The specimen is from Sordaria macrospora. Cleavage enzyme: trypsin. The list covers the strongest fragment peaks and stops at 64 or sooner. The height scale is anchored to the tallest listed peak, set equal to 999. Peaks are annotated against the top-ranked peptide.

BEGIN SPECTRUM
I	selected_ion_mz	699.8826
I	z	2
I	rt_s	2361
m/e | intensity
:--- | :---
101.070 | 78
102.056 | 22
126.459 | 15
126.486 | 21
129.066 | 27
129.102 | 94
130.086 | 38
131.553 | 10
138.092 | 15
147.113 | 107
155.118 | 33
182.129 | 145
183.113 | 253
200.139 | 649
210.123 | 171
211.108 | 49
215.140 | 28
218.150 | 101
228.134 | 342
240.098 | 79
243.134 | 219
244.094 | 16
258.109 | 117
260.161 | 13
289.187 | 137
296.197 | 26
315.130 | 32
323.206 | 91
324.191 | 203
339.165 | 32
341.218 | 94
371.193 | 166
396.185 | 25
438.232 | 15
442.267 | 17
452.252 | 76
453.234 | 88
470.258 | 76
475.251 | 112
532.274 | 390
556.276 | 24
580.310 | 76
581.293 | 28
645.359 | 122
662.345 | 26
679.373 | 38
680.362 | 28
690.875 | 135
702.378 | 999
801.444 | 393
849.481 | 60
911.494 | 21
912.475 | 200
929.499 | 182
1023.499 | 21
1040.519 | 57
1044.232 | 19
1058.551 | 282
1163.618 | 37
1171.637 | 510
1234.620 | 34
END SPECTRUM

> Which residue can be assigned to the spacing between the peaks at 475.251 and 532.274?
The peaks are 57.023 apart, matching glycine (G) with residue mass 57.021.

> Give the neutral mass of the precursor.
From (m/z − 1.00728) × 2 we get 1397.751 Da.

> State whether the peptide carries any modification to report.
Nope.

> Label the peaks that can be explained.
147.11 is y(1), 218.15 is y(2), 289.19 is y(3), 475.25 is y(5), 532.27 is y(6), 645.36 is y(7), 702.38 is y(8), 801.44 is y(9), 929.50 is y(10), 1058.55 is y(11), 1171.64 is y(12), 228.13 is b(2), 341.22 is b(3), 470.26 is b(4), 129.10 is y(1)-H2O, 130.09 is y(1)-NH3, 911.49 is y(10)-H2O, 912.48 is y(10)-NH3, 210.12 is b(2)-H2O, 211.11 is b(2)-NH3, 323.21 is b(3)-H2O, 324.19 is b(3)-NH3, 452.25 is b(4)-H2O, 453.23 is b(4)-NH3, 580.31 is b(5)-H2O, 581.29 is b(5)-NH3, 679.37 is b(6)-H2O, 680.36 is b(6)-NH3, 849.48 is b(8)-H2O, 1163.62 is b(12)-H2O, 101.07 is a(1), 200.14 is a(2), 442.27 is a(4), 690.88 is precursor-H2O 2+, 215.14 is int(LE-CO), 240.10 is int(EQ-H2O), 243.13 is int(LE), 244.09 is int(GGE), 258.11 is int(EQ), 315.13 is int(GGEA), 371.19 is int(LEQ), 102.06 is imm. E

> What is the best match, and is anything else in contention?
QVLEQVGLGGEAAK
Confidence in the match: near certain, 99%

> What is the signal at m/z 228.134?
mz=228.134; ion=b(2); description=the first 2 residues (QV), charge 1+